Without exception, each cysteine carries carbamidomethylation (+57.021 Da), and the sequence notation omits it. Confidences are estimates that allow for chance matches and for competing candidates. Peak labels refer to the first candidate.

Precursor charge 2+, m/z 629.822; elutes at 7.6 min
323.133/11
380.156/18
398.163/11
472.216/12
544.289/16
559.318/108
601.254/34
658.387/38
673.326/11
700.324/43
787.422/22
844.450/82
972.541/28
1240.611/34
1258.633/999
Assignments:
ion	m/z
y5	559.318
y6	658.387
y7	787.422
y8	844.450
y9	972.541
y10²⁺	544.289
b5	472.216
b6	601.254
b7	700.324
b4-NH3	398.163
parent	1258.633
Sequences that fit:
1) GNDKGEVPSTVR [firm]
PTMs: none
Calculated monoisotopic mass: 1257.6313 Da
Intensity explained: 95%
Bonds covered: 6 of 11
Taxon: Akkermansia muciniphila
Precursor neutral mass: 1257.629 Da

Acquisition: Source organism: Akkermansia muciniphila ATCC BAA-835. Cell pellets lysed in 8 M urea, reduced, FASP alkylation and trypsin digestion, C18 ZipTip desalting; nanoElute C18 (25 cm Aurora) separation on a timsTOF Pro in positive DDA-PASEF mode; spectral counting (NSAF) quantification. The sample: strain: ATCC BAA-835; treatment: monoculture; medium: BHI base medium; material: cell pellet; time: 24 h. Proteolysis was carried out with trypsin. MS/MS acquired on timsTOF Pro.